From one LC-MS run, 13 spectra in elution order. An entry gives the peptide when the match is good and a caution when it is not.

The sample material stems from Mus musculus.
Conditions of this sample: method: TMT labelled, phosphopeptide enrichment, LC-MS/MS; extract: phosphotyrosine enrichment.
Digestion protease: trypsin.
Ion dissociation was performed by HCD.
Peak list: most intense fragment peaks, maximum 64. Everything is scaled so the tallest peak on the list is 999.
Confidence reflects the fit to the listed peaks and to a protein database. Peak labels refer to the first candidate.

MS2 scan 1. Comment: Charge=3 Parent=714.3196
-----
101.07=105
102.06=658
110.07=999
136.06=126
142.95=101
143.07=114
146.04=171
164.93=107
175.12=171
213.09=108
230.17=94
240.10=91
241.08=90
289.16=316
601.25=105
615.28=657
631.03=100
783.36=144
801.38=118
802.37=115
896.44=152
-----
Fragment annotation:
  175.12 y1
  289.16 y2
  615.28 y5
  601.25 b2
  801.38 b4
  783.36 b4-H2O
  896.44 b5-H2O
  213.09 int DP
  101.07 imm(Q)
  102.06 imm(E)
  110.07 imm(H)
  230.17 intact tag
Ranked matches:
1. [TMT6plex]-Y[Phospho]QLSIHETEDPNDNR as its M+1 isotope: strong, 85%
2. another sequence or form: very weak, 15%

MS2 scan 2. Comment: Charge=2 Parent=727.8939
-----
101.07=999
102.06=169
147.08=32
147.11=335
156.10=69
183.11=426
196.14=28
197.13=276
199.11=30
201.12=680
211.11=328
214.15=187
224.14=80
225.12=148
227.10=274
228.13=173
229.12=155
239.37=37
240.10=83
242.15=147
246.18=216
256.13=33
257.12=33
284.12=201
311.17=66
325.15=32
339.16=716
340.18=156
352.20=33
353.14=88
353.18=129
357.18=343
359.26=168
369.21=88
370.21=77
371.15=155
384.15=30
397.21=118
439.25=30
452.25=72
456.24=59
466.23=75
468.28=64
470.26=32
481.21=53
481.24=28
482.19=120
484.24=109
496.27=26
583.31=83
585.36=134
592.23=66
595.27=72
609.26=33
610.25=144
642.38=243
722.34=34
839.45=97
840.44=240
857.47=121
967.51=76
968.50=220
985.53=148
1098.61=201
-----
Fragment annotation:
  468.28 y3
  839.45 y6
  967.51 y7
  857.47 b5
  840.44 b5-NH3
  968.50 b6-H2O
  101.07 imm(Q)
  102.06 imm(E)
Ranked matches:
1. [TMT6plex]-EQQIEEHRR as its M+1 isotope: very weak, 30%
2. another sequence or form: moderate, 70%

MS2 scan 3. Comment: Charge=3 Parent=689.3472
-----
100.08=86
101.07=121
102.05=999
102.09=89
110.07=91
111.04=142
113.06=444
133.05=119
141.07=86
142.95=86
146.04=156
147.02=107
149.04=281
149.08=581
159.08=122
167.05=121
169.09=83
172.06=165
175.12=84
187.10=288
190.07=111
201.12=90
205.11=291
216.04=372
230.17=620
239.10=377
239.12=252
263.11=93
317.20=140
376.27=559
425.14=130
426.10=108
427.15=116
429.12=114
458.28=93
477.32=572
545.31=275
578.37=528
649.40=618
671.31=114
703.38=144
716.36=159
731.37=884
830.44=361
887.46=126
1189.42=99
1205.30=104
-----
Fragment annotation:
  376.27 y1
  477.32 y2
  578.37 y3
  649.40 y4
  317.20 b1
  545.31 b3
  731.37 b5
  830.44 b6
  887.46 b7
  703.38 a5
  429.12 int GQY[Phospho]
  101.07 imm(Q)
  102.05 imm(E)
  216.04 imm(Y(ph))
  230.17 intact tag
Ranked matches:
1. [TMT6plex]-SLDGEVGTGQY[Phospho]ATTK[TMT6plex] as its M+1 isotope: moderate, 75%
2. [TMT6plex]-SLDGEVGT[Phospho]GQYATTK[TMT6plex] as its M+1 isotope: very weak, 20%
Same sequence; the site is what is uncertain.

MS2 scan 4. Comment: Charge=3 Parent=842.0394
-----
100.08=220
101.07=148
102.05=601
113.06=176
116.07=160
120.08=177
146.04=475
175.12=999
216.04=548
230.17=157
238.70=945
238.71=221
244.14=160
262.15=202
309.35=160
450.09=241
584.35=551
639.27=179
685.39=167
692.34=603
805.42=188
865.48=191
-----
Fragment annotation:
  175.12 y1
  584.35 y6
  685.39 y7
  692.34 b5
  805.42 b6
  216.04 imm(Y(ph))
  230.17 intact tag
Ranked matches:
1. [TMT6plex]-SSSSNLGADDGY[Phospho]M[Oxidation]PMTPGAALR as its M+1 isotope: very weak, 30%
2. [TMT6plex]-SSSSNLGADDGY[Phospho]MPM[Oxidation]TPGAALR as its M+1 isotope: very weak, 25%
3. another sequence or form: weak, 45%
Same sequence; the site is what is uncertain.

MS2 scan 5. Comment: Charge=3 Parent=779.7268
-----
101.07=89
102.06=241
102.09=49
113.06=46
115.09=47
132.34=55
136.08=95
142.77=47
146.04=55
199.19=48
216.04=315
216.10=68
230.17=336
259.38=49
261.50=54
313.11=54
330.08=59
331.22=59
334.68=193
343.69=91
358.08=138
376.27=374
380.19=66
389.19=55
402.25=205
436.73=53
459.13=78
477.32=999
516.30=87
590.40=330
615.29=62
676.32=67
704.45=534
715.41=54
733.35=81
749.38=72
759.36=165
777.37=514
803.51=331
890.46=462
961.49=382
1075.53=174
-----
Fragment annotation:
  376.27 y1
  477.32 y2
  590.40 y3
  704.45 y4
  803.51 y5
  331.22 b1
  402.25 b2
  516.30 b3
  676.32 b4
  777.37 b5
  890.46 b6
  961.49 b7
  1075.53 b8
  759.36 b5-H2O
  749.38 a5
  216.10 int NT
  330.08 int NY[Phospho]-CO
  358.08 int NY[Phospho]
  459.13 int TNY[Phospho]
  136.08 imm(Y)
  216.04 imm(Y(ph))
  230.17 intact tag
Ranked matches:
1. [TMT6plex]-TANC[Carbamidomethyl]TLANTNY[Phospho]VNITK[TMT6plex] as its M+1 isotope: moderate, 75%
2. [TMT6plex]-TANC[Carbamidomethyl]TLANT[Phospho]NYVNITK[TMT6plex] as its M+1 isotope: very weak, 25%
Same sequence; the site is what is uncertain.

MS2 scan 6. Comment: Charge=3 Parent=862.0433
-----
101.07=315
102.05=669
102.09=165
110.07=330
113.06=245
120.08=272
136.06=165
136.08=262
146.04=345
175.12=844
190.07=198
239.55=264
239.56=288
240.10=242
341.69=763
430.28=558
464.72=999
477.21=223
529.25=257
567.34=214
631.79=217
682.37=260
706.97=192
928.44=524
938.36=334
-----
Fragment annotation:
  175.12 y1
  938.36 y6
  430.28 b2
  567.34 b3
  682.37 b4
  341.69 b4(2+)
  928.44 b6
  464.72 b6(2+)
  101.07 imm(Q)
  102.05 imm(E)
  110.07 imm(H)
  120.08 imm(F)
  136.08 imm(Y)
Ranked matches:
1. [TMT6plex]-TVHDMDQFGQQQY[Phospho]DIYER as its M+2 isotope: weak, 50%
2. [TMT6plex]-TVHDMDQFGQQQYDIY[Phospho]ER as its M+2 isotope: weak, 40%
3. another sequence or form: very weak, 10%
Same sequence; the site is what is uncertain.

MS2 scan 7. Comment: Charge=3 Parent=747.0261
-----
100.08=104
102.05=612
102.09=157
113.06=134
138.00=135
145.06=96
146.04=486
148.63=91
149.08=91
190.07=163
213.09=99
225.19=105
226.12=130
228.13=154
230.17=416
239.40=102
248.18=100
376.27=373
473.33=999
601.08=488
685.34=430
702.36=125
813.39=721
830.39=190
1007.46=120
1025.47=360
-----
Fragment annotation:
  376.27 y1
  473.33 y2
  830.39 y4
  685.34 b3
  813.39 b4
  1025.47 b6
  1007.46 b6-H2O
  213.09 int PD
  226.12 int QP
  228.13 int LN
  102.05 imm(E)
  230.17 intact tag
Ranked matches:
1. [TMT6plex]-YYEQPDN[Deamidated]GVLNY[Phospho]PK[TMT6plex]: moderate, 75%
2. another sequence or form: very weak, 25%

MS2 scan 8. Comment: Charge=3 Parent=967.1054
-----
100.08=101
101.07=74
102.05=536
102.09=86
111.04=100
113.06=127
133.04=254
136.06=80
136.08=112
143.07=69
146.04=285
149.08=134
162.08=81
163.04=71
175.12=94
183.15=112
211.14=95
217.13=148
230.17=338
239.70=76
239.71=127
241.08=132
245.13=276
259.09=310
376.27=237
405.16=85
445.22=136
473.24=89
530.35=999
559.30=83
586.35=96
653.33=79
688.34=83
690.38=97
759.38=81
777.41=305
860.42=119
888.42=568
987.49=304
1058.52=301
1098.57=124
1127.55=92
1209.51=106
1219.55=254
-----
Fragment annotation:
  376.27 y1
  530.35 y3
  690.38 y4
  777.41 y5
  559.30 b3
  688.34 b4
  759.38 b5
  888.42 b6
  987.49 b7
  1058.52 b8
  860.42 a6
  405.16 int C[Carbamidomethyl]PF
  473.24 int PFID
  101.07 imm(Q)
  102.05 imm(E)
  133.04 imm(C(cam))
  136.08 imm(Y)
  230.17 intact tag
Ranked matches:
1. [TMT6plex]-NSQEAEVAC[Carbamidomethyl]PFIDSTY[Phospho]SC[Carbamidomethyl]PGK[TMT6plex] as its M+1 isotope: moderate, 75%
2. [TMT6plex]-NSQEAEVAC[Carbamidomethyl]PFIDS[Phospho]TYSC[Carbamidomethyl]PGK[TMT6plex] as its M+1 isotope: very weak, 15%
3. [TMT6plex]-NSQEAEVAC[Carbamidomethyl]PFIDST[Phospho]YSC[Carbamidomethyl]PGK[TMT6plex] as its M+1 isotope: very weak, 10%
Same sequence; the site is what is uncertain.

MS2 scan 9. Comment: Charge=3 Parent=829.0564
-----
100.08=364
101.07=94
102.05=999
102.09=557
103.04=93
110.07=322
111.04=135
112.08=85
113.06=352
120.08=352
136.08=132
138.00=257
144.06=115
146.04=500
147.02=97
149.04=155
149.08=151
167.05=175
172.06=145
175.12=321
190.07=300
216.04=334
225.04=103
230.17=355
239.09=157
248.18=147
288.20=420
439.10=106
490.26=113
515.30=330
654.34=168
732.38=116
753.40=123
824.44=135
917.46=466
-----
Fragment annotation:
  175.12 y1
  288.20 y2
  490.26 y4
  732.38 y6
  917.46 y8
  654.34 b4
  753.40 b5
  824.44 b6
  101.07 imm(Q)
  102.05 imm(E)
  110.07 imm(H)
  136.08 imm(Y)
  216.04 imm(Y(ph))
  230.17 intact tag
Ranked matches:
1. [TMT6plex]-HSAEVAGY[Phospho]QDSIGQLESDLR as its M+1 isotope: moderate, 80%
2. [TMT6plex]-HSAEVAGYQDS[Phospho]IGQLESDLR as its M+1 isotope: very weak, 5%
Same sequence; the site is what is uncertain.

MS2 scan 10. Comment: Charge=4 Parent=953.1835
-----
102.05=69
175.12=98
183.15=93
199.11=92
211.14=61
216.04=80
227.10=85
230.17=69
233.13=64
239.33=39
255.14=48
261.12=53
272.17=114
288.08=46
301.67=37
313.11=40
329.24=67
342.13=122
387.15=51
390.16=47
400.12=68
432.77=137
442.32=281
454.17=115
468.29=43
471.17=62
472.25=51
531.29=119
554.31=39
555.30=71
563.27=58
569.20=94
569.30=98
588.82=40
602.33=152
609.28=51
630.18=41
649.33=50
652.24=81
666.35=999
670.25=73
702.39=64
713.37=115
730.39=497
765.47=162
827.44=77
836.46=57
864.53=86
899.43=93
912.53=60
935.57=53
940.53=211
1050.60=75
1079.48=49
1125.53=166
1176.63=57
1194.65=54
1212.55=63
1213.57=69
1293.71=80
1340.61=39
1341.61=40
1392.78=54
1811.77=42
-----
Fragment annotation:
  175.12 y1
  272.17 y2
  555.30 y4
  713.37 y6
  899.43 y8
  1125.53 y10
  563.27 y10(2+)
  1212.55 y11
  1340.61 y13
  531.29 b3
  602.33 b4
  730.39 b5
  827.44 b6
  940.53 b7
  255.14 y2-NH3
  702.39 a5
  912.53 a7
  342.13 int PED
  390.16 int PYE
  454.17 int PLY[Phospho]
  569.20 int PLY[Phospho]D
  670.25 int PLY[Phospho]DT
  102.05 imm(E)
  216.04 imm(Y(ph))
  230.17 intact tag
  1213.57 y11 13C
  1341.61 y13 13C
Ranked matches:
1. [TMT6plex]-ETAAQPLPLY[Phospho]DTPYEPEDEGASPEGEGTPWPR as its M+1 isotope: weak, 45%
2. [TMT6plex]-ETAAQPLPLYDTPY[Phospho]EPEDEGASPEGEGTPWPR as its M+1 isotope: weak, 40%
3. another sequence or form: very weak, 15%
Same sequence; the site is what is uncertain.

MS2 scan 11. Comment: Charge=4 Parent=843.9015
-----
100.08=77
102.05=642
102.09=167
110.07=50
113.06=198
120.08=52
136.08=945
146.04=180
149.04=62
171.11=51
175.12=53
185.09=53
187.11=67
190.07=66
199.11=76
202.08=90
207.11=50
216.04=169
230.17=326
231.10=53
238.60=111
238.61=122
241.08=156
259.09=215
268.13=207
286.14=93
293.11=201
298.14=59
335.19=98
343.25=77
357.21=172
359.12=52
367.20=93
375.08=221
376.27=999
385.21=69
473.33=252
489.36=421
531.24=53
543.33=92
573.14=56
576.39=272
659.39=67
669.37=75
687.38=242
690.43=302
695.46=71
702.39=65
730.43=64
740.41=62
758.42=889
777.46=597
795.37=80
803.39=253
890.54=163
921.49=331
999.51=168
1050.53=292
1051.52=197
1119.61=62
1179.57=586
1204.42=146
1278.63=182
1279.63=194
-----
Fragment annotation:
  376.27 y1
  489.36 y2
  576.39 y3
  690.43 y4
  777.46 y5
  890.54 y6
  1119.61 y8
  343.25 b1
  543.33 b3
  687.38 b5
  758.42 b6
  921.49 b7
  1050.53 b8
  1179.57 b9
  1278.63 b10
  669.37 b5-H2O
  740.41 b6-H2O
  659.39 a5
  730.43 a6
  171.11 int PT-CO
  187.11 int SV
  199.11 int PT
  202.08 int SN
  231.10 int EE-CO
  241.08 int EE-H2O
  259.09 int EE
  268.13 int PTS-H2O
  286.14 int PTS
  293.11 int YE
  359.12 int END
  375.08 int MY[Phospho]
  385.21 int VPTS
  102.05 imm(E)
  136.08 imm(Y)
  216.04 imm(Y(ph))
  230.17 intact tag
  1279.63 b10 13C
Ranked matches:
1. [TMT6plex]-LAEGSAYEEVPTSVMY[Phospho]SENDISNSIK[TMT6plex] as its M+1 isotope: weak, 50%
2. [TMT6plex]-LAEGSAYEEVPTS[Phospho]VMYSENDISNSIK[TMT6plex] as its M+1 isotope: very weak, 20%
3. [TMT6plex]-LAEGSAYEEVPTSVMYS[Phospho]ENDISNSIK[TMT6plex] as its M+1 isotope: very weak, 15%
4. [TMT6plex]-LAEGSAYEEVPT[Phospho]SVMYSENDISNSIK[TMT6plex] as its M+1 isotope: very weak, 15%
Same sequence; the site is what is uncertain.

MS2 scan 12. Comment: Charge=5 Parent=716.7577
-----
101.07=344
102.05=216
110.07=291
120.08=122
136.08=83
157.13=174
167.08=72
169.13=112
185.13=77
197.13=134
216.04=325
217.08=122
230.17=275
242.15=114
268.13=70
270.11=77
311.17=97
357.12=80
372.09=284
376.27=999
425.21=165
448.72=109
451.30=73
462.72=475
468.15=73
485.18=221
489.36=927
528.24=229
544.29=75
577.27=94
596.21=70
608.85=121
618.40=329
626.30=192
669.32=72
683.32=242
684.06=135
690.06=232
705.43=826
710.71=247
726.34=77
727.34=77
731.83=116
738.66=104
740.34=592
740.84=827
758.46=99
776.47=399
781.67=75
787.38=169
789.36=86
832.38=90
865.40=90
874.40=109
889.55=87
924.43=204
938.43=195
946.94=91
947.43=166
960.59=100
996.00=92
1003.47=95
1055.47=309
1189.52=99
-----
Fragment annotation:
  376.27 y1
  489.36 y2
  618.40 y3
  705.43 y4
  776.47 y5
  889.55 y6
  960.59 y7
  544.29 b3
  787.38 b5
  924.43 b6
  462.72 b6(2+)
  1055.47 b7
  528.24 b7(2+)
  626.30 b9(2+)
  683.32 b10(2+)
  740.34 b11(2+)
  832.38 b13(2+)
  946.94 b15(2+)
  1003.47 b16(2+)
  758.46 y5-H2O
  731.83 b11-NH3(2+)
  874.40 b14-NH3(2+)
  938.43 b15-NH3(2+)
  157.13 int AL-CO
  169.13 int PV-CO
  185.13 int AL
  197.13 int PV
  217.08 int SE
  242.15 int QI
  311.17 int PVN
  357.12 int IY[Phospho]
  372.09 int Y[Phospho]Q
  425.21 int PVNN
  485.18 int QIY[Phospho]
  101.07 imm(Q)
  102.05 imm(E)
  110.07 imm(H)
  136.08 imm(Y)
  216.04 imm(Y(ph))
  230.17 intact tag
  740.84 b11(2+) 13C
  947.43 b15(2+) 13C
Ranked matches:
1. [TMT6plex]-QGENEHMPVNNPSTQIY[Phospho]QLQALASELK[TMT6plex] as its M+2 isotope: moderate, 65%
2. [TMT6plex]-QGENEHMPVNNPSTQIY[Phospho]Q[Deamidated]LQALASELK[TMT6plex] as its M+1 isotope: very weak, 20%
3. another sequence or form: very weak, 15%
A deamidated peptide is hard to tell from a heavier isotope of the unmodified one.

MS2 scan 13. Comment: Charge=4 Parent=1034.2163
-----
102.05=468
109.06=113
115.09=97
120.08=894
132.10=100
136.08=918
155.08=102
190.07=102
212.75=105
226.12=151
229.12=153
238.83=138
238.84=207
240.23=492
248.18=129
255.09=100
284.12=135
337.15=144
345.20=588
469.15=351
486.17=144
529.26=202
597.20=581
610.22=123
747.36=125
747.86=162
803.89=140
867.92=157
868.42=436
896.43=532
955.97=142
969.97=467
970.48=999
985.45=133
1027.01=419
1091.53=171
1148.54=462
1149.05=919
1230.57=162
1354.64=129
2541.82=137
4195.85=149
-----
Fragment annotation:
  132.10 y1
  529.26 y5
  345.20 b1
  747.36 b10(2+)
  803.89 b11(2+)
  867.92 b12(2+)
  896.43 b13(2+)
  969.97 b14(2+)
  1148.54 b17(2+)
  229.12 y2-NH3
  284.12 int PGE
  469.15 int PQY[Phospho]
  597.20 int PQY[Phospho]Q
  102.05 imm(E)
  120.08 imm(F)
  136.08 imm(Y)
  747.86 b10(2+) 13C
  868.42 b12(2+) 13C
  970.48 b14(2+) 13C
  1149.05 b17(2+) 13C
Ranked matches:
1. [TMT6plex]-DPEERPTFEYLQGFLEDYFTATEPQY[Phospho]QPGENL as its M+1 isotope: weak, 50%
2. [TMT6plex]-DPEERPTFEYLQGFLEDY[Phospho]FTATEPQYQPGENL as its M+1 isotope: very weak, 35%
3. another sequence or form: very weak, 15%
Same sequence; the site is what is uncertain.